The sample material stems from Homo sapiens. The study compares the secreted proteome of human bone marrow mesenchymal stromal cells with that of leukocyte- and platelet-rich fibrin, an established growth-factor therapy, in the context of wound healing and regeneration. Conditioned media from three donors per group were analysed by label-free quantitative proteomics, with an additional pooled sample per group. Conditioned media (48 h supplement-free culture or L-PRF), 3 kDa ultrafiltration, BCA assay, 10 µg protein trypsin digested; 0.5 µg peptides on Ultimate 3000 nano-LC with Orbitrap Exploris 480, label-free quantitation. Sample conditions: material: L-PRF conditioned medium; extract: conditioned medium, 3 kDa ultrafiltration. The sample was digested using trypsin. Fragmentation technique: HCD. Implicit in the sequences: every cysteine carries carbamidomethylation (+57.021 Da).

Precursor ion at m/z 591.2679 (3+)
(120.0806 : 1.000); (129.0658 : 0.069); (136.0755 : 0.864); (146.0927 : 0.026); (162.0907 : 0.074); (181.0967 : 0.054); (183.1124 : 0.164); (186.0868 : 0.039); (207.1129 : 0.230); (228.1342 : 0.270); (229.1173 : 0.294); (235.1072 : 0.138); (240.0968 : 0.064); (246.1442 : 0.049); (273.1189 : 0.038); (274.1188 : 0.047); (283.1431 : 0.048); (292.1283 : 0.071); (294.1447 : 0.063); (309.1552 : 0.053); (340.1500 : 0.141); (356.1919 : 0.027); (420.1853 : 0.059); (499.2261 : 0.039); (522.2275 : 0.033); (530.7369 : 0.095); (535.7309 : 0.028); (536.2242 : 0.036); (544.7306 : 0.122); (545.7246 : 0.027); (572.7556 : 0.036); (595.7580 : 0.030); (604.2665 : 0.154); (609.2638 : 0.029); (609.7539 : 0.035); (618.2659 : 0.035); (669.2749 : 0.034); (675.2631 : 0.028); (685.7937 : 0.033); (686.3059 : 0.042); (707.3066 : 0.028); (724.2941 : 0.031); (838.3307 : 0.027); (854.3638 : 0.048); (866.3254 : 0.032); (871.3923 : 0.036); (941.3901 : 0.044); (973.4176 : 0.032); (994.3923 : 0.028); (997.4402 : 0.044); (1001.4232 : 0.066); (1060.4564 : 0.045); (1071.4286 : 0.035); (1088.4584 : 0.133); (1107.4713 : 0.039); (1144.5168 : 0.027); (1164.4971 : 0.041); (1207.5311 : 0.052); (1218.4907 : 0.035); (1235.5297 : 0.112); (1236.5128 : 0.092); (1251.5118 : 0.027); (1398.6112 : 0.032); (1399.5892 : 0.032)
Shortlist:
1) FSGQLNSHGCFYQQV (firm, 99%)
Mods: only the fixed ones | Formula: C78H110N22O24S | Bond coverage: 7 of 14 | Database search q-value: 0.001 | Organism: Homo sapiens | Peptide ends: one end was not made by the enzyme | Residues the ladder does not order: F1-S2, L5-H8, G9-C10, Y12-Q13, Q14-V15
Peak annotations: 246.14 -> y2, 235.11 -> b2, 292.13 -> b3, 420.19 -> b4, 871.39 -> b8, 1088.46 -> b10, 544.73 -> b10²⁺, 1235.53 -> b11, 618.27 -> b11²⁺, 228.13 -> y2-H2O, 229.12 -> y2-NH3, 356.19 -> y3-H2O, 1107.47 -> y9-H2O, 274.12 -> b3-H2O, 1071.43 -> b10-NH3, 535.73 -> b10-H2O²⁺, 536.22 -> b10-NH3²⁺, 1218.49 -> b11-NH3, 609.26 -> b11-H2O²⁺, 609.75 -> b11-NH3²⁺, 207.11 -> a2, 1060.46 -> a10, 1207.53 -> a11, 186.09 -> GQ internal, 273.12 -> SGQ internal, 120.08 -> imm F, 136.08 -> imm Y